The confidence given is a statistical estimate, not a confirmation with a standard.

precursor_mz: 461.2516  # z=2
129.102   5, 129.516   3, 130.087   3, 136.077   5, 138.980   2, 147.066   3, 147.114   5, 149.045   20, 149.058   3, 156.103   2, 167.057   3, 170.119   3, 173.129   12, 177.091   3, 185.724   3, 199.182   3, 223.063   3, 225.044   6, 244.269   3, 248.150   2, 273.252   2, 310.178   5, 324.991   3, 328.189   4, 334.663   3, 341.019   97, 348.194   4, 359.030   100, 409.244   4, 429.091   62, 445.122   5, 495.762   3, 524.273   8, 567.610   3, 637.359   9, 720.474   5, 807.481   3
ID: (ac)-IELDYVK
Posterior probability: 0.90
Mods: acetylation on the N-terminus | Monoisotopic mass: 920.4855 Da | Mass error: +3.4 ppm | Cleavages seen: 5 of 6 | Protein: Uncharacterized protein YPL062W (YPL062W, Q02781) | Species: Saccharomyces cerevisiae | Neutral mass: 920.489 Da | Residues the ladder does not order: Y5-V6
Fragment annotation: y1+ 147.114; y3+ 409.244; y4+ 524.273; y5+ 637.359; b1+ 156.103; y1-H2O+ 129.102; y1-NH3+ 130.087; y5-H2O++ 310.178; immonium Y 136.077

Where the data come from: Organism(s): Saccharomyces cerevisiae. The protease used was trypsin. The fragmentation method was HCD.